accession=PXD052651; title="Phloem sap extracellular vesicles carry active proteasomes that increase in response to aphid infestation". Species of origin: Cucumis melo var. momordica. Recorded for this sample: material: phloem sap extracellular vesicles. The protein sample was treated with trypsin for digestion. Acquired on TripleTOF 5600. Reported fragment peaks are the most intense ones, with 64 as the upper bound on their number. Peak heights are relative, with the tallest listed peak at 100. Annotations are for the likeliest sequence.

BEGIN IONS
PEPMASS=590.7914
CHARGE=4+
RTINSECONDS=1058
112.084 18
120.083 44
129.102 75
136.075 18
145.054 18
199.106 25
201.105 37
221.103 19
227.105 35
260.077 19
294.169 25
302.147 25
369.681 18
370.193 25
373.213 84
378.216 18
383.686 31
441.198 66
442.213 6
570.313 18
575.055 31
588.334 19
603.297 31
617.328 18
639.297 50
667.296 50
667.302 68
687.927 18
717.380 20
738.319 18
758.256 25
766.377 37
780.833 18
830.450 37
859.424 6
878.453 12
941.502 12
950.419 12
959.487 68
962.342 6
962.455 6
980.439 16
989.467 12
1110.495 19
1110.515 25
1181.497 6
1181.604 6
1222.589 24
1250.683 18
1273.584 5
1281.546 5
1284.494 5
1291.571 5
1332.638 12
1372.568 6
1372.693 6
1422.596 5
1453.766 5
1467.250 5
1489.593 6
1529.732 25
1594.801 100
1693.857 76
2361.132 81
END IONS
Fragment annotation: {"y3": 373.213, "y5": 588.334, "y6": 717.380, "y7": 830.450, "y8": 959.487, "y10": 1250.683, "y14": 1594.801, "y15": 1693.857, "b2": 294.169, "b3": 441.198, "b3(2+)": 221.103, "b5": 667.296, "b6": 766.377, "b6(2+)": 383.686, "b10": 1110.495, "b11": 1273.584, "y1-18": 129.102, "y8-18": 941.502, "y10-17(2+)": 617.328, "b5-64": 603.297, "a5": 639.297, "imm Y": 136.075}
Potential peptides:
  RHM[Oxidation]PEVGSAEYKELESKPEK - 0.99
Share of listed intensity explained: 53%
Bonds covered: 11 of 19
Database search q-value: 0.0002